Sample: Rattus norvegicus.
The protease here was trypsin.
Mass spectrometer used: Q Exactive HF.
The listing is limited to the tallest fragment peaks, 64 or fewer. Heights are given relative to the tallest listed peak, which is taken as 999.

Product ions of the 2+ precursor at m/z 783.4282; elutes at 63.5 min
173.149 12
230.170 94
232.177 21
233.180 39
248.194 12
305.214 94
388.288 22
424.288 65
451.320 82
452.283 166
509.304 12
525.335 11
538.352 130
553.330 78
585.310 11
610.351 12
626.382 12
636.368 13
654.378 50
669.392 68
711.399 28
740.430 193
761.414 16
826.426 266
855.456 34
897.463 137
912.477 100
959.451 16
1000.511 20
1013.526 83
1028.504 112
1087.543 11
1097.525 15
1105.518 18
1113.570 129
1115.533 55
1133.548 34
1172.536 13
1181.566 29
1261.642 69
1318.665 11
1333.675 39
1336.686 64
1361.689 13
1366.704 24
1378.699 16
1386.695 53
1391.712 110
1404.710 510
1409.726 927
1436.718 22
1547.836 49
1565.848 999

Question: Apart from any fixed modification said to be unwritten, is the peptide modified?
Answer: Yes, namely a TMTpro tag on the N-terminus and a TMTpro tag on K9.

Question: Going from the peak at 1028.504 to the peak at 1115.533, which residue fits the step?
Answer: With a residue mass of 87.032, serine (S) matches the gap of 87.029.

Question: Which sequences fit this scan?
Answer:
1. (+304.21)-FTTGDAMSK(+304.21) [0.99]

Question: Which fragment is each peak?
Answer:
305.214  whole tag
424.288  a1
451.320  y1
452.283  b1
525.335  a2
538.352  y2
553.330  b2
626.382  a3
636.368  b3-H2O
654.378  b3
669.392  y3
711.399  b4
740.430  y4
826.426  b5
855.456  y5
897.463  b6
912.477  y6
1000.511  a7
1013.526  y7
1028.504  b7
1087.543  a8
1097.525  b8-H2O
1115.533  b8
1565.848  precursor